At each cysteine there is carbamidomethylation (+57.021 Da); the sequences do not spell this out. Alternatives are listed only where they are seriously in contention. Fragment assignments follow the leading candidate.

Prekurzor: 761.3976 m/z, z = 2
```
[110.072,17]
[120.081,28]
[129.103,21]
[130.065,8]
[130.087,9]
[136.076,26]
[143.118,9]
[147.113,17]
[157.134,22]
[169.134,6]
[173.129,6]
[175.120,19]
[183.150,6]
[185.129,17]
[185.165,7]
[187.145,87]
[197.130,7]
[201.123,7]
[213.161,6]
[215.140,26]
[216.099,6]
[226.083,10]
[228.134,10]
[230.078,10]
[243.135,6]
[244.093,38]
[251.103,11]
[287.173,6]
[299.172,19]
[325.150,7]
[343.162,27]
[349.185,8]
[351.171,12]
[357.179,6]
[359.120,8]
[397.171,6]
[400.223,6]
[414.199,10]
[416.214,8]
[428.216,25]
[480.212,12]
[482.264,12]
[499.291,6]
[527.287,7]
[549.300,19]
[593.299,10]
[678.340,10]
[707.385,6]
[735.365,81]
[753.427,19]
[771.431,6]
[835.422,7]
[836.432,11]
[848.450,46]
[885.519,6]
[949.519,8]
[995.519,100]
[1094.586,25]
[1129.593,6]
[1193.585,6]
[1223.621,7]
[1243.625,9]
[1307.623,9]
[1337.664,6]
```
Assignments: 120.081 = Imm-F; 157.134 = a2; 173.129 = int SL-CO; 175.120 = y1; 185.129 = b2; 201.123 = int SL; 216.099 = int NE-CO; 226.083 = int NE-H2O; 228.134 = int LN; 244.093 = int NE; 299.172 = b3; 325.150 = int NEV-H2O; 343.162 = int NEV; 349.185 = y3; 357.179 = int LNE; 400.223 = a4; 416.214 = y8-NH3++; 428.216 = b4; 499.291 = a5; 527.287 = b5; 549.300 = y5; 678.340 = y6; 735.365 = y7; 848.450 = y8; 995.519 = y9; 1094.586 = y10; 1223.621 = y11; 1243.625 = b12-NH3; 1337.664 = y12
Candidate: ALNEVFIGESLSSR
Certainty: 99%
Modified residues: none
Elemental formula: C66H108N18O23
Theoretical neutral mass: 1520.7835 Da
Matched intensity: 57%
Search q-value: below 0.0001
Source protein: NAD kinase 2, mitochondrial (NADK2, Q4G0N4)
Position in protein: 274-287
Order taken from the database: A1-L2, S10-L11
Looks chimeric with: TLNDELEIIEGM(+15.99)K/2 at m/z 760.88, with 147.113 = y1; 215.140 = b2; 351.171 = y3; 480.212 = y4; 593.299 = y5; 835.422 = y7

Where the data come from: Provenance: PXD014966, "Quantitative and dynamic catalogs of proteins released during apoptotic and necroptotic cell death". Sample: Homo sapiens. Proteolytic enzyme: trypsin. Fragmentation method: HCD.